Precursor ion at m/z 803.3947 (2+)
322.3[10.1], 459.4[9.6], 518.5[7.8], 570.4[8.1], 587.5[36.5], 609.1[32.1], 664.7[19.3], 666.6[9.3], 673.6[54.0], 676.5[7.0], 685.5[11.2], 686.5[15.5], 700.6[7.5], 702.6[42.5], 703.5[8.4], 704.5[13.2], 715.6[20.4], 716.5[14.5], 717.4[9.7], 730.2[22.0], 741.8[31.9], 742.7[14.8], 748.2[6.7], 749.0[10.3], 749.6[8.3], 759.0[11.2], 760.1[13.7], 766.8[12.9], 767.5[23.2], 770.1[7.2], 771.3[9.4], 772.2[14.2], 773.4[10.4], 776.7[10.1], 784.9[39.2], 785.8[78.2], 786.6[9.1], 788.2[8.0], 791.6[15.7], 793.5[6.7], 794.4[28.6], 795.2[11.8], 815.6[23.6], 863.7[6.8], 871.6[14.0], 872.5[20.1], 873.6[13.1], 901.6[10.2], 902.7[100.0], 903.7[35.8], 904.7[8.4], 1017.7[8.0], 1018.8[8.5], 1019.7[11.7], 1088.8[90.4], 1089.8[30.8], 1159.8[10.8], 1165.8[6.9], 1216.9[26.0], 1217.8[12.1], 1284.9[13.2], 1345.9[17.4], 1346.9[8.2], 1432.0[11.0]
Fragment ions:
y2 +FR: 322.3
y3 +H: 459.4
y4 +Q: 587.5
y5 +D: 702.6
y6 +I: 815.6
y7 +S: 902.7
y8 +W: 1088.8
y9 +A: 1159.8
y10 +G: 1216.9
y10²⁺: 609.1
y11 +E: 1345.9
y11²⁺: 673.6
y12²⁺ +L: 730.2
b5: 518.5
b6 +W: 704.5
b7 +S: 791.6
b9 +ID: 1019.7
b11 +QH: 1284.9
b12 +F: 1432.0
y4-NH3: 570.4
y5-NH3: 685.5
y11-H2O²⁺: 664.7
b6-H2O: 686.5
a6: 676.5
y5 M+1: 703.5
y7 M+1: 903.7
y8 M+1: 1089.8
y10 M+1: 1217.8
y11 M+1: 1346.9
Peptide call: FLEGAWSIDQHFR
Posterior probability: 99%
Formula: C75H104N20O20 | Calculated mass: 1604.7736 Da | Error: +0.8 ppm | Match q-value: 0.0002 | Order not fixed by the main ion series: none

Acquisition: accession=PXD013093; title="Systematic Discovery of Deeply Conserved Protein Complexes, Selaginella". organism=Selaginella moellendorffii. Co-fractionation mass spectrometry of a native protein extract from the spike moss Selaginella moellendorffii to discover conserved protein complexes. One extract from green tissue was separated by size exclusion chromatography and by a triple-column ion exchange series, and each fraction was analysed by LC-MS/MS. Proteolytic enzyme: trypsin. MS used: Orbitrap Fusion Lumos. Fragments were measured at unit resolution, so match them within 0.5 m/z.